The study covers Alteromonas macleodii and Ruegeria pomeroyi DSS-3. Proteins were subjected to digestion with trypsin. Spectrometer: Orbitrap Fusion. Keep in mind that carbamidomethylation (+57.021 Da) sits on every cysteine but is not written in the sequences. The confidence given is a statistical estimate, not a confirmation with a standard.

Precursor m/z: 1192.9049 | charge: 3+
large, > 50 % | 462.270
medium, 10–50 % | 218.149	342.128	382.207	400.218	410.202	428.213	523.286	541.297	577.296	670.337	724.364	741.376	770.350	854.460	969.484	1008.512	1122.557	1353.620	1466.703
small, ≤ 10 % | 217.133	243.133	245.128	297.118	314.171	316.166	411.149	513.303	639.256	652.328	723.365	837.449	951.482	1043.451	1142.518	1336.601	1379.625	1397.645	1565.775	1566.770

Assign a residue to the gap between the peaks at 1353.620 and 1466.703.
It works out to 113.083, which fits leucine or isoleucine (L/I) (residue mass 113.084).

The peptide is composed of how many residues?
34 residues.

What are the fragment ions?
y2 at 218.149, y4 at 462.270, y5 at 577.296, y6 at 724.364, y7 at 837.449, y8 at 951.482, y9 at 1008.512, y10 at 1122.557, y12 at 1353.620, y13 at 1466.703, y14 at 1565.775, b5 at 428.213, b6 at 541.297, b7 at 670.337, b8 at 741.376, b9 at 854.460, b10 at 969.484, b14 at 1397.645, y12-NH3 at 1336.601, b4-H2O at 297.118, b5-H2O at 410.202, b6-H2O at 523.286, b7-H2O at 652.328, b8-H2O at 723.365, b14-H2O at 1379.625, a5 at 400.218, a6 at 513.303, int. PF-CO at 217.133, int. IE at 243.133, int. PF at 245.128, int. IEA at 314.171, int. PFA at 316.166, int. DPE at 342.128, y14 isotope at 1566.770

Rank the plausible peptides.
EAGGLIEALDPEDSILDSGEVICANGNIFDPFAK
P(correct): 99%

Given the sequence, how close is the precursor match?
Theoretical m/z 1192.9065; mass error -1.4 ppm.

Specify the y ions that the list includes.
y2, y4, y5, y6, y7, y8, y9, y10, y12, y13 and y14.